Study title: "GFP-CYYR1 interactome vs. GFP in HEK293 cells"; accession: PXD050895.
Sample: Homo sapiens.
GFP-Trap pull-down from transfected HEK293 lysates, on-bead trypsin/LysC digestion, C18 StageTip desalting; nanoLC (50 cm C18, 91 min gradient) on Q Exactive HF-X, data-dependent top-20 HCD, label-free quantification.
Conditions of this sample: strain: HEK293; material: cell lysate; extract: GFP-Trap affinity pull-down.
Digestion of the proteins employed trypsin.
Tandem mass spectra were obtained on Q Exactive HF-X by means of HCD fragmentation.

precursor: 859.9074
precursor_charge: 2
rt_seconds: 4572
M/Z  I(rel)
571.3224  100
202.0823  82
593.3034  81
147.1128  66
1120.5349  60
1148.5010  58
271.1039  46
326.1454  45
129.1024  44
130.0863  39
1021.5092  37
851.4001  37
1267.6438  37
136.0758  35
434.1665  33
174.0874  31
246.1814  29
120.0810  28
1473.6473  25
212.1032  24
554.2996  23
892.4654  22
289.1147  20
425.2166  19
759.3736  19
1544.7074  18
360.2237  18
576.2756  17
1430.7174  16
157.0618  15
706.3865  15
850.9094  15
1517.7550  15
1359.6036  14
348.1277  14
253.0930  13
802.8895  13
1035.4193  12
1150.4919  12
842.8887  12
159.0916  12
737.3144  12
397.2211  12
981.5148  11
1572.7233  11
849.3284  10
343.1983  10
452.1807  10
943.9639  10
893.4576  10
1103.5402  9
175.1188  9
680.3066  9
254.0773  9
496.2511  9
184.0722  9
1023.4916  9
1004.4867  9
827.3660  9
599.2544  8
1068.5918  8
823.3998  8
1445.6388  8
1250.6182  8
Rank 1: NSLQYSAKEHGMPEK
Conf.: high
Molecular formula: C73H115N21O25S | Monoisotopic mass: 1717.8094 Da | Precursor error: -5.3 ppm
Assignments: 147.11 -> y1 | 827.37 -> y7 | 1517.76 -> y13 | 759.37 -> y13++ | 802.89 -> y14++ | 202.08 -> b2 | 892.47 -> b8 | 1021.51 -> b9 | 1572.72 -> b14 | 129.10 -> y1-H2O | 130.09 -> y1-NH3 | 680.31 -> y6-H2O | 184.07 -> b2-H2O | 425.22 -> b4-H2O | 1004.49 -> b9-NH3 | 174.09 -> a2 | 1544.71 -> a14 | 850.91 -> prec-H2O++ | 851.40 -> prec-NH3++ | 136.08 -> immonium Y